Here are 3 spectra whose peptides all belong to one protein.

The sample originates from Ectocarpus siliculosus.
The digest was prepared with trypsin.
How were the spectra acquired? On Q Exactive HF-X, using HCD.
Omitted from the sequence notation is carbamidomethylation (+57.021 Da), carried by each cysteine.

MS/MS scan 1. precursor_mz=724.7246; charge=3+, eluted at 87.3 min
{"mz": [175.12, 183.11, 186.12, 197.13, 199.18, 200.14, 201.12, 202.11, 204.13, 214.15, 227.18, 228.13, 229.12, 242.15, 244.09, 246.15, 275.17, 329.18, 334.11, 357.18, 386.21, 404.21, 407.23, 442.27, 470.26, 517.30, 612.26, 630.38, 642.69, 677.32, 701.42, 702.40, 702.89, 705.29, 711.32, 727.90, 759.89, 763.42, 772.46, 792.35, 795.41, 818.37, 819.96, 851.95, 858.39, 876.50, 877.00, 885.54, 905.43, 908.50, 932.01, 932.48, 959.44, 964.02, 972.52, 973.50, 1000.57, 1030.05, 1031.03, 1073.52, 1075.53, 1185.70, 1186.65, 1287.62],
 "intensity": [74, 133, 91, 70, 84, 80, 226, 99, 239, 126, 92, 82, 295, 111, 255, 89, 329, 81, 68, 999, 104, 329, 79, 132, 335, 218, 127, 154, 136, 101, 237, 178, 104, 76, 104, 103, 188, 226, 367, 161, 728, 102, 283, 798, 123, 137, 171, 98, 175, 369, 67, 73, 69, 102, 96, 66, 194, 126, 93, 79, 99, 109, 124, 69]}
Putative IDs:
  LDQLIADM[+15.9949]AGKDIAALIEAGK (confidence 99%)
Peak assignments:
- y(2)-H2O, 186.12
- internal LI-CO, 199.18
- a(2), 201.12
- y(2), 204.13
- internal QL-CO, 214.15
- internal LI, 227.18
- b(2), 229.12
- internal QL, 242.15
- internal DQ, 244.09
- y(3), 275.17
- a(3), 329.18
- internal ADM[+15.9949], 334.11
- b(3), 357.18
- y(4)-H2O, 386.21
- y(4), 404.21
- a(4), 442.27
- b(4), 470.26
- y(5), 517.30
- y(6), 630.38
- y(7), 701.42
- y(15)-CH4SO++, 727.90
- y(15)++, 759.89
- y(16)-CH4SO++, 763.42
- y(8), 772.46
- y(16)++, 795.41
- y(17)-CH4SO++, 819.96
- y(17)++, 851.95
- y(18)-CH4SO++, 876.50
- y(18)-CH4SO++ iso1, 877.00
- y(9), 885.54
- y(18)++, 908.50
- y(19)-NH3++, 964.02
- y(19)++, 972.52
- y(10), 1000.57
- y(20)++, 1030.05
- y(12), 1185.70
- b(12), 1287.62

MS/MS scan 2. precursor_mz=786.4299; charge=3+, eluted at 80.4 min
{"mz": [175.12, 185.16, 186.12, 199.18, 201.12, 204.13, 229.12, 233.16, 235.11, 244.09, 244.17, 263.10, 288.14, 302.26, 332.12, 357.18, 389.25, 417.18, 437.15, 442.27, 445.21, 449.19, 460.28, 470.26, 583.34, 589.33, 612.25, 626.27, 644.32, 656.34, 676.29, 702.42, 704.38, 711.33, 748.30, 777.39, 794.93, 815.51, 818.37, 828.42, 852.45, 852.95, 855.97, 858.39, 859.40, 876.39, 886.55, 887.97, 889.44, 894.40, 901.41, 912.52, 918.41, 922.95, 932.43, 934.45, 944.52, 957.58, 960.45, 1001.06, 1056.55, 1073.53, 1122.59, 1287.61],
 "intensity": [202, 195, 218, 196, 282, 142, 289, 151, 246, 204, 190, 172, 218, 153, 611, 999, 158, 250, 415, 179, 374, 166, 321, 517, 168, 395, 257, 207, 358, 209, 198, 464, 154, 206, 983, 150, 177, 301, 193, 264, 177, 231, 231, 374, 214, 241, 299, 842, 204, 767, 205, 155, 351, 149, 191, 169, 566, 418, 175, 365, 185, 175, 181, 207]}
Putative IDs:
  LDQLIADM[+15.9949]AGKDIAALIEAGKGK (confidence 99%)
Peak assignments:
- y(2)-H2O, 186.12
- a(2), 201.12
- y(2), 204.13
- b(2), 229.12
- internal DQ, 244.09
- b(3), 357.18
- y(4), 389.25
- a(4), 442.27
- y(5), 460.28
- b(4), 470.26
- b(5), 583.34
- y(6), 589.33
- b(12)++, 644.32
- y(7), 702.42
- y(16)++, 794.93
- y(8), 815.51
- y(17)++, 852.45
- y(17)++ iso1, 852.95
- y(9), 886.55
- y(18)++, 887.97
- y(19)-CH4SO++, 912.52
- y(19)++, 944.52
- y(10), 957.58
- y(20)++, 1001.06
- y(21)-NH3++, 1056.55
- y(22)++, 1122.59
- b(12), 1287.61

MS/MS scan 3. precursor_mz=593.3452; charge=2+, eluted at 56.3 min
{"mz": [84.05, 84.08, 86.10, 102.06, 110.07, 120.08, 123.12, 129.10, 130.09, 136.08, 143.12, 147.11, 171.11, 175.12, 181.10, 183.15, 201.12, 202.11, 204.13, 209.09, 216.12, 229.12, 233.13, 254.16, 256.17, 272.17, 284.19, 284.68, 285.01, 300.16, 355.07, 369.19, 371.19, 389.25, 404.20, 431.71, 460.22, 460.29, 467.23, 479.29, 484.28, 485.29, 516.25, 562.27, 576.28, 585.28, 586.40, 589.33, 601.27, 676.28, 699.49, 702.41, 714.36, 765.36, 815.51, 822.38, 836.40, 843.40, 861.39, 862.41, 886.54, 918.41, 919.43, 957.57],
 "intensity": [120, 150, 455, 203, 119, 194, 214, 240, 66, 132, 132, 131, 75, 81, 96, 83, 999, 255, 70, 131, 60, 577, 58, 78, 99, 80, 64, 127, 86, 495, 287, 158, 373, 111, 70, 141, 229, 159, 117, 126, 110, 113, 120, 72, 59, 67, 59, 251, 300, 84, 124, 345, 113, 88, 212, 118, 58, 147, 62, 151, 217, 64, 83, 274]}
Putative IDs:
  DIAALIEAGKGK (confidence 99%)
Peak assignments:
- immonium E-H2O, 84.05
- immonium K-NH3, 84.08
- immonium L/I, 86.10
- immonium E, 102.06
- y(1)-H2O, 129.10
- y(1)-NH3, 130.09
- y(1), 147.11
- a(2), 201.12
- y(2), 204.13
- b(2), 229.12
- internal IAA, 256.17
- b(3), 300.16
- b(4), 371.19
- y(4), 389.25
- y(5), 460.29
- y(10)++, 479.29
- b(5), 484.28
- y(6), 589.33
- y(7), 702.41
- y(8), 815.51
- y(9), 886.54
- y(10), 957.57

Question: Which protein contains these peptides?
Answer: 60S acidic ribosomal protein P2 (Esi_0080_0071, D7G7B6).

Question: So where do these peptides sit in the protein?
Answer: LDQLIADMAGKDIAALIEAGK (32-52), LDQLIADMAGKDIAALIEAGKGK (32-54), DIAALIEAGKGK (43-54).

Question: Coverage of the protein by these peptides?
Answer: Of the 110 residues in the protein, the peptides cover 23, or 21%.